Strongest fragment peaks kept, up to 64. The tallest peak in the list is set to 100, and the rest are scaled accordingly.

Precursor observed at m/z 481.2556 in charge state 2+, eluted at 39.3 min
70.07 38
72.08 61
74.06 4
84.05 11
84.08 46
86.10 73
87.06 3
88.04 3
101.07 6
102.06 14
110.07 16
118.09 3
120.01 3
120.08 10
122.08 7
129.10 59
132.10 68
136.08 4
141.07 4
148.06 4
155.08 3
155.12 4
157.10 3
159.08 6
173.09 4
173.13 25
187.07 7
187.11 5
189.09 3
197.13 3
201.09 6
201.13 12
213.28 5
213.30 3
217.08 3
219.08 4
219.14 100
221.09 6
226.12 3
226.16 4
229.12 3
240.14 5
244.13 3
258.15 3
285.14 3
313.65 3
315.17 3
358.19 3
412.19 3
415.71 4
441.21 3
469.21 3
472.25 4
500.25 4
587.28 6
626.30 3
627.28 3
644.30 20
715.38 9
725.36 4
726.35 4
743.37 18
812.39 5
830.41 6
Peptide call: KEGNASGVSL
Probability: 0.99
Mods: none
Molecular formula: C39H68N12O16
Explained intensity: 76%
Bond coverage: 7 of 9
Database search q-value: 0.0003
Stretches of unproven order: K1-E2, N4-A5
Identified fragments: imm. V = 72.08, imm. E-H2O = 84.05, imm. K-NH3 = 84.08, imm. L/I = 86.10, imm. N = 87.06, imm. E = 102.06, int. GV-CO = 129.10, y1 = 132.10, int. AS-H2O = 141.07, int. GV = 157.10, int. AS = 159.08, int. EG = 187.07, int. VS = 187.11, y2-H2O = 201.13, y2 = 219.14, int. SGV-H2O = 226.12, b2-H2O = 240.14, int. SGV = 244.13, b2 = 258.15, b6-H2O²⁺ = 285.14, b7-H2O²⁺ = 313.65, b3 = 315.17, b4-NH3 = 412.19, b9²⁺ = 415.71, parent-H2O²⁺ = 472.25, b5 = 500.25, b6 = 587.28, b7-H2O = 626.30, b7-NH3 = 627.28, b7 = 644.30, a8 = 715.38, b8-H2O = 725.36, b8-NH3 = 726.35, b8 = 743.37, b9-H2O = 812.39, b9 = 830.41

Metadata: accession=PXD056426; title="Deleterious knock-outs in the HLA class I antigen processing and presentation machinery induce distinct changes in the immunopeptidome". Sample: Homo sapiens. The analysis was done without digesting the sample with a protease. Instrument: Q Exactive HF; fragmentation: HCD.